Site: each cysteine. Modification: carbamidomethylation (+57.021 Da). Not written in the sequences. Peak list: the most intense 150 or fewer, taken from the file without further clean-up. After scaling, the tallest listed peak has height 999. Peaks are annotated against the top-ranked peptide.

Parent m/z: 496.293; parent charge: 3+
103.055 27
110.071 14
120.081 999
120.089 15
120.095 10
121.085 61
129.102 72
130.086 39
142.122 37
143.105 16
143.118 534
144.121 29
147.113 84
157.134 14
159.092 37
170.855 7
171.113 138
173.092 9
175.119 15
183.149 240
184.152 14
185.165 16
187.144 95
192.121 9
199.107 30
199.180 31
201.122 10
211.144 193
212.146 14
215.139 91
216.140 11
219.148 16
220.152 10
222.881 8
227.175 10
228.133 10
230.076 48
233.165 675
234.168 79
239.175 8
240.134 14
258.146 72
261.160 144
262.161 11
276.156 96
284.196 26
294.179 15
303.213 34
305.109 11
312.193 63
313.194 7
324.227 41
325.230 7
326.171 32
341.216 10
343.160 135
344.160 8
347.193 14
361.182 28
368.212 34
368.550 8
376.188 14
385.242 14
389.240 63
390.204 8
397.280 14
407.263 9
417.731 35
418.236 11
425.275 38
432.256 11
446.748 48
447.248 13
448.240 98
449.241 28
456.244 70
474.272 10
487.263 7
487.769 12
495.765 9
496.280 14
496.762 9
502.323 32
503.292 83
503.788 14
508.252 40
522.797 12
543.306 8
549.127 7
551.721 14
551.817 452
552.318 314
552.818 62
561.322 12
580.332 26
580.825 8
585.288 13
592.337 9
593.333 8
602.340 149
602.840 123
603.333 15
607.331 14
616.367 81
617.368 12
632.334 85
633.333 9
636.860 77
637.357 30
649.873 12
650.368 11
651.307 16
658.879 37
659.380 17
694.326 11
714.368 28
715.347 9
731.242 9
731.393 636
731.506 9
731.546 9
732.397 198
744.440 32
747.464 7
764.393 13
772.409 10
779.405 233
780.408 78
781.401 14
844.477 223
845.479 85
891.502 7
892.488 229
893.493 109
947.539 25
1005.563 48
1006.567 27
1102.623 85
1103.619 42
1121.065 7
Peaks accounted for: y(1) (147.113), y(2) (303.213), y(3) (432.256), y(4) (503.292), y(5) (632.334), y(6) (779.405), y(6)++ (390.204), y(7) (892.488), y(7)++ (446.748), y(8) (1005.563), y(9) (1102.623), y(9)++ (551.817), y(10)++ (602.340), y(11)++ (658.879), b(2) (171.113), b(3) (284.196), b(4) (385.242), y(1)-H2O (129.102), y(1)-NH3 (130.086), y(9)-NH3++ (543.306), y(11)-H2O++ (649.873), a(2) (143.118), internal PI-CO (183.149), internal IT-CO (187.144), internal TP (199.107), internal LI-CO (199.180), internal PI (211.144), internal IT (215.139), internal LI (227.175), internal ITP-H2O (294.179), internal ITP (312.193), internal PII (324.227), internal LITP (425.275), imm F (120.081), imm F iso1 (121.085), a(2) iso1 (144.121), internal PI-CO iso1 (184.152), internal PI iso1 (212.146), internal IT iso1 (216.140), internal ITP iso1 (313.194), internal PII iso1 (325.230), y(7)++ iso1 (447.248), y(9)++ iso1 (552.318), y(9)++ iso2 (552.818), y(10)++ iso1 (602.840), y(5) iso1 (633.333), y(11)++ iso1 (659.380), y(6) iso1 (780.408), y(7) iso1 (893.493), y(8) iso1 (1006.567), y(9) iso1 (1103.619)
Best hit: GLITPIIFEAERK, firm, 99%
Modifications: none | Formula: C69H115N17O19 | Bond coverage: 11 of 12 | Protein match: dihydrolipoyllysine-residue acetyltransferase (PSYICH_LOCUS13433, A0A9P0D801) | Location: 379-391 | Species: Psylliodes chrysocephalus | Observed mass: 1485.857 Da
Probable co-eluting peptide: FLDNLLEK/2 at m/z 496.28, with b(2) (261.160), y(2) (276.156), b(3) (376.188), y(3) (389.240), y(4) (502.323), y(5) (616.367), y(6) (731.393), y(7) (844.477)

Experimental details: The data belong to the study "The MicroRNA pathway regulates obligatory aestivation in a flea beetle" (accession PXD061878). Sample species: Psylliodes chrysocephalus. Recorded for this sample: material: whole body, adult females (pool of 4). Enzyme: trypsin. Acquisition: HCD on Q Exactive.